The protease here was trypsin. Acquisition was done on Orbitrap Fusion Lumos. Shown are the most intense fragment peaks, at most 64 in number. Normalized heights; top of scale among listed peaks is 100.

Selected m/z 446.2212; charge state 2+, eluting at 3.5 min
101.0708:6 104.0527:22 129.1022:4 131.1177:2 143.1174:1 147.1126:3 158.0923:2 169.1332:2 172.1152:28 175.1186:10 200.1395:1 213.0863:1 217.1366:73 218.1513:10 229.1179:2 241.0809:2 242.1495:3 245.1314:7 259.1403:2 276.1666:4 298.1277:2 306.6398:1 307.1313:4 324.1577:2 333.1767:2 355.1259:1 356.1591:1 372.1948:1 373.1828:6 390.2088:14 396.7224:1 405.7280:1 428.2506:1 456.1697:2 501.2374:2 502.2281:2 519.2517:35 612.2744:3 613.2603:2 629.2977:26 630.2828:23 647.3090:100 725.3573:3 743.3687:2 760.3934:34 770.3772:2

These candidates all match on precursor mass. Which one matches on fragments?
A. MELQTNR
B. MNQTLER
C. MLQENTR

Candidate C. Matches among the b and y ions: 4 for A, 2 for B and 9 for C.

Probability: 0.99
Annotated peaks: Q immonium = 101.07, M immonium = 104.05, y1-NH3 = 158.09, y1 = 175.12, a2 = 217.14, int LQ = 242.15, b2 = 245.13, y2-NH3 = 259.14, y2 = 276.17, y5++ = 324.16, b3-NH3 = 356.16, y3-H2O = 372.19, y3-NH3 = 373.18, y3 = 390.21, y4-H2O = 501.24, b4 = 502.23, y4 = 519.25, y5-H2O = 629.30, y5-NH3 = 630.28, y5 = 647.31, y6-NH3 = 743.37, y6 = 760.39